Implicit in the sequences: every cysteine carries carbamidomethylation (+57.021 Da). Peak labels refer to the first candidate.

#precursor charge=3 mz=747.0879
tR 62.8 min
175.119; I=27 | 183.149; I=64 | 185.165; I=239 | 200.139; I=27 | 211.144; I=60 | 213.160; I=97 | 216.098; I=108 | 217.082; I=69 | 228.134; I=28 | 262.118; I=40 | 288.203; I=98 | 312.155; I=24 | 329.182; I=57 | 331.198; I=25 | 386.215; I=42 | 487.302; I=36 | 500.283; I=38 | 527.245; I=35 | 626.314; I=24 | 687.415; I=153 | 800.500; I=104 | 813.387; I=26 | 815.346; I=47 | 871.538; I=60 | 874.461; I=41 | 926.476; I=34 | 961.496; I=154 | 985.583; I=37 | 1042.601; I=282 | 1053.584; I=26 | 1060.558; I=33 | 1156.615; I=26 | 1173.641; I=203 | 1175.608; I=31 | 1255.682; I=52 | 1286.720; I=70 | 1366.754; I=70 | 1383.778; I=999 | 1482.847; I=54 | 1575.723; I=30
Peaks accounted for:
183.149 → int. PL-CO
185.165 → a2
200.139 → int. NL-CO
211.144 → int. PL
213.160 → b2
216.098 → int. TN
217.082 → int. SE
228.134 → int. NL
329.182 → int. ITN
331.198 → y3
487.302 → y4
687.415 → y6
800.500 → y7
871.538 → y8
985.583 → y9
1042.601 → y10
1156.615 → y11-NH3
1173.641 → y11
1286.720 → y12
1366.754 → y13-NH3
1383.778 → y13
1482.847 → y14
Likeliest peptide: VITNLSEVPLMGNALSIRPSK (confident)
PTMs: none | Precursor error: +0.6 ppm | Share of listed intensity explained: 78% | Bond coverage: 12 of 20 | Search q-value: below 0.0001 | Species: Schistosoma mansoni | Precursor neutral mass: 2238.242 Da | Order not shown by the fragments: V1-I2, T3-E7, S16-I17, P19-K21
Apparently also in the isolation window: GLFNVSSSSLPDLR (2+), giving y1 175.119, y2 288.203, y4 500.283, y8 874.461, y9 961.496, y10 1060.558

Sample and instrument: organism=Schistosoma mansoni. Conditions of this sample: material: esophageal fragment; time: adult, 45 days after mouse infection. Protein digestion was performed with trypsin.